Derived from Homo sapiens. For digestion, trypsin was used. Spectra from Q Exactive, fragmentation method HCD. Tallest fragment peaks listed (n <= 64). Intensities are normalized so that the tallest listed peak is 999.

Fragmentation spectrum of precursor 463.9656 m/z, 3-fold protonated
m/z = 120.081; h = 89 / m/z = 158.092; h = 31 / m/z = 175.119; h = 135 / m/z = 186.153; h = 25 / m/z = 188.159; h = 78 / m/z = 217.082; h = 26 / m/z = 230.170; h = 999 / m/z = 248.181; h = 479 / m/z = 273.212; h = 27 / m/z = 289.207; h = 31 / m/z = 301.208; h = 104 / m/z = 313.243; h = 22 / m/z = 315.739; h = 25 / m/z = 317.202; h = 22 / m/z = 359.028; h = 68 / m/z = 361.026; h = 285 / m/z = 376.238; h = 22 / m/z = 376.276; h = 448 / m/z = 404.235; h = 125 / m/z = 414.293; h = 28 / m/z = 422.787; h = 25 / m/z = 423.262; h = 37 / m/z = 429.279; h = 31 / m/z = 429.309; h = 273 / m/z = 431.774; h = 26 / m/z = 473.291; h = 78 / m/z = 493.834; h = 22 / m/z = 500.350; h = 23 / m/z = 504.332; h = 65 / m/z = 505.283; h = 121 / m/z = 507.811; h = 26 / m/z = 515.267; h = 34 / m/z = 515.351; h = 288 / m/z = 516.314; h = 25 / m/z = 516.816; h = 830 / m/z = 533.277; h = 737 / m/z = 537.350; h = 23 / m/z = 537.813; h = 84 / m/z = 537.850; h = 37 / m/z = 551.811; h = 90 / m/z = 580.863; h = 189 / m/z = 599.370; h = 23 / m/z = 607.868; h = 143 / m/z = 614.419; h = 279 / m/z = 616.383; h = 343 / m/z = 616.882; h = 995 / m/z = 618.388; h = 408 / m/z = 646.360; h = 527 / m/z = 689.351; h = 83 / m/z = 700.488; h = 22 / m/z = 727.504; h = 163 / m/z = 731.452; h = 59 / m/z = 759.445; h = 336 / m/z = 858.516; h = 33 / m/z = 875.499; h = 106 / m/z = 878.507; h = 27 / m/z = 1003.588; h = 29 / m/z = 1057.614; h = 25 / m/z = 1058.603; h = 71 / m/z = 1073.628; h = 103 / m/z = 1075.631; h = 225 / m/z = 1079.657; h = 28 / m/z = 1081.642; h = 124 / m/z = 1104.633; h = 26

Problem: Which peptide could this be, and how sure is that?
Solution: [+229.1629]-SSELLVRK[+229.1629] 99%

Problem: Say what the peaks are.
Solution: 230.170 is intact tag; 289.207 is a1; 317.202 is b1; 376.238 is a2; 376.276 is y1; 404.235 is b2; 429.309 is y5(2+); 493.834 is y6(2+); 505.283 is a3; 507.811 is b7(2+); 515.267 is b3-18; 515.351 is y2-17; 533.277 is b3; 537.350 is y7(2+); 614.419 is y3-17; 646.360 is b4; 727.504 is y4-17; 731.452 is a5; 759.445 is b5; 858.516 is b6

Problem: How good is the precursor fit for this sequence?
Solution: The error is -0.5 ppm relative to the theoretical m/z of 463.9658.

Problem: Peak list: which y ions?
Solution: y1, y5, y6 and y7.

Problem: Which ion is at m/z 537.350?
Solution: It is y7(2+) at m/z 537.350: the last 7 residues (SELLVRK), charge 2+.

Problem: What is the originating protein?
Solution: Kinesin light chain 4 (KLC4, Q9NSK0), residues 565 to 572.